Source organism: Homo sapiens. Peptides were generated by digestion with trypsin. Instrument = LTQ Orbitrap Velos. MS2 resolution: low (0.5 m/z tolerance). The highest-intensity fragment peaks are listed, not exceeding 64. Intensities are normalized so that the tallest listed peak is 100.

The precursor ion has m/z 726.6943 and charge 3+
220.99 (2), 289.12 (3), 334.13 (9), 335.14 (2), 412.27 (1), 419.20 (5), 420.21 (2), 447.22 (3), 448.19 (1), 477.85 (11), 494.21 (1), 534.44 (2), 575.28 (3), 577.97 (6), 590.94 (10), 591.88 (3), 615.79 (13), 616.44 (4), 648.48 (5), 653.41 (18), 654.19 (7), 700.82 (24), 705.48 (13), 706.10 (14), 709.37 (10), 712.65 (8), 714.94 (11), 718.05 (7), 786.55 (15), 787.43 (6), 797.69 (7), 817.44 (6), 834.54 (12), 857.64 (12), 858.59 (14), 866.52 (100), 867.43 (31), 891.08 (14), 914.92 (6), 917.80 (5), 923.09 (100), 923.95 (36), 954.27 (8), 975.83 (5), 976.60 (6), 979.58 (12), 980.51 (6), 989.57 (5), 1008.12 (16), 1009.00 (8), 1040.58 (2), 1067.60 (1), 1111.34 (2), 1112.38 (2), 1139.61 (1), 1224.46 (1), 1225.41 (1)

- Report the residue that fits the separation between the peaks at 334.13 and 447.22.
  A difference of 113.09 is observed; it matches leucine or isoleucine (L/I), residue mass 113.08.

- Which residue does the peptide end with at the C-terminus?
  Lysine (K)

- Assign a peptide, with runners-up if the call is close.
  YGIIC(+57.02)M(+15.99)EDLIHEIYTVGK(+8.01) - confident

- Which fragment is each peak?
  {"b2": 220.99, "b3": 334.13, "y4": 412.27, "a4": 419.20, "b4": 447.22, "b4 M+1": 448.19, "y8++": 477.85, "y9++": 534.44, "y5": 575.28, "y10++": 590.94, "y15+++": 615.79, "y11++": 648.48, "y16+++": 653.41, "y12++": 712.65, "y13++": 786.55, "y7": 817.44, "y14-H2O++": 857.64, "y14++": 866.52, "y15++": 923.09, "y16++": 979.58, "y17++": 1008.12, "y9": 1067.60}